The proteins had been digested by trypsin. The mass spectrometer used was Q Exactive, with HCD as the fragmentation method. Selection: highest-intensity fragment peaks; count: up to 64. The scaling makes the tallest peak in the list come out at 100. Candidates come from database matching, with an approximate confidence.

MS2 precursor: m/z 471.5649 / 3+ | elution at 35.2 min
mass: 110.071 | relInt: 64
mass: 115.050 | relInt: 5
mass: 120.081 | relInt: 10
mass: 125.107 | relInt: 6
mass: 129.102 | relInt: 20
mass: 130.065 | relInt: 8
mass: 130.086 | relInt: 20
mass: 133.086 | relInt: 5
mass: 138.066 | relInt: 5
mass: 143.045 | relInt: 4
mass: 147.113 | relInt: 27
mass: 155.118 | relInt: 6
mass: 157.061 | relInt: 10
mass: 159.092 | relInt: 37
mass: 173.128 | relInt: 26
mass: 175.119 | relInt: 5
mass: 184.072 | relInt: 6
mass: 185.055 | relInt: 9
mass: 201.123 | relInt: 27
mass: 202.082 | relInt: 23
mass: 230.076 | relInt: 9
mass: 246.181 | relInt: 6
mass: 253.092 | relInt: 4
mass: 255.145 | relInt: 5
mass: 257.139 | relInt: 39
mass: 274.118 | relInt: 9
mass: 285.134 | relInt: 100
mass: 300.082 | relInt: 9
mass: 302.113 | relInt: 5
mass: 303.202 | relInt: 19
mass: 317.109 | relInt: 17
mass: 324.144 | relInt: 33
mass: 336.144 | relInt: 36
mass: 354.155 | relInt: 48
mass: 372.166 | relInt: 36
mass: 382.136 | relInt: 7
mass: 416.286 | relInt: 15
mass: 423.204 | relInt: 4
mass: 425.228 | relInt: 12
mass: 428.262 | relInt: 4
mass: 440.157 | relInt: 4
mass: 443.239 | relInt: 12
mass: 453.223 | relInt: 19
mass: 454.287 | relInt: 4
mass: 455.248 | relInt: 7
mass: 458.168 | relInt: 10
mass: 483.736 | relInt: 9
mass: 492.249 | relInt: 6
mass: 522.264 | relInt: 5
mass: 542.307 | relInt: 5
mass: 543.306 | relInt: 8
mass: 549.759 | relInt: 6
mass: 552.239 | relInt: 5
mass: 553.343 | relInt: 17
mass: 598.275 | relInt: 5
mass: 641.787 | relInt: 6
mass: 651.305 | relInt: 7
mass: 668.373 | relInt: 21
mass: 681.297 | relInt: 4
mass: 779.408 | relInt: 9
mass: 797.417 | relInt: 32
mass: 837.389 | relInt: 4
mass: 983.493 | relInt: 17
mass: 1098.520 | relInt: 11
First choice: LSNDWEDHLGVK (0.99)
Mods: none; Monoisotopic mass: 1411.6732 Da; Precursor error: -0.2 ppm; Share of listed intensity explained: 43%; Bonds covered: 10 of 11; Specificity: one end was not made by the enzyme
Identified fragments: 110.071 [imm(H)] | 129.102 [y1-18] | 130.086 [y1-17] | 147.113 [y1] | 159.092 [imm(W)] | 173.128 [a2] | 201.123 [b2] | 246.181 [y2] | 303.202 [y3] | 317.109 [int(SND)] | 382.136 [int(EDH)] | 416.286 [y4] | 483.736 [y8-17^2] | 492.249 [y8^2] | 549.759 [y9^2] | 553.343 [y5] | 598.275 [y10-17^2] | 641.787 [y11-17^2] | 668.373 [y6] | 779.408 [y7-18] | 797.417 [y7] | 983.493 [y8] | 1098.520 [y9]